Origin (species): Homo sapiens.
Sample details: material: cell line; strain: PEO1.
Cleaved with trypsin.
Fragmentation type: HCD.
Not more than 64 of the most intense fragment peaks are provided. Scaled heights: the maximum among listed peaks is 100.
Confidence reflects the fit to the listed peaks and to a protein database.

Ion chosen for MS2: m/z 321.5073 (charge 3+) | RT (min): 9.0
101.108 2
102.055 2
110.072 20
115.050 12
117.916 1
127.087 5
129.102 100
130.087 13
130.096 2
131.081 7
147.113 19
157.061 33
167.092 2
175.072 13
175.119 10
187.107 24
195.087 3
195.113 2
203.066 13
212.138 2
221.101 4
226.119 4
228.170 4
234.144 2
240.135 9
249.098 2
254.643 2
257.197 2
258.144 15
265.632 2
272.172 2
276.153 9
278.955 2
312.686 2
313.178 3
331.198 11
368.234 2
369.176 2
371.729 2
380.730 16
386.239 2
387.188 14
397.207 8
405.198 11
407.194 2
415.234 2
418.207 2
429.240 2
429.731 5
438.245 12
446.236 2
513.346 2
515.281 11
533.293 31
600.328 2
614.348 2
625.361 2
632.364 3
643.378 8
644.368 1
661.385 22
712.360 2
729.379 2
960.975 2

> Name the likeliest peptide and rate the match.
SDVKKEEK
ID confidence: 90%

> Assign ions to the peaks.
y1 (147.113), y2 (276.153), y3 (405.198), y4 (533.293), y5 (661.385), y5^2+ (331.198), y6^2+ (380.730), y7^2+ (438.245), b2 (203.066), y1-18 (129.102), y1-17 (130.087), y2-18 (258.144), y3-18 (387.188), y4-18 (515.281), y5-18 (643.378), y5-17 (644.368), y6-18^2+ (371.729), y7-18^2+ (429.240), y7-17^2+ (429.731), a2 (175.072), int(VK) (228.170), int(KK) (257.197), int(KKE) (386.239), immonium K (101.108), immonium E (102.055)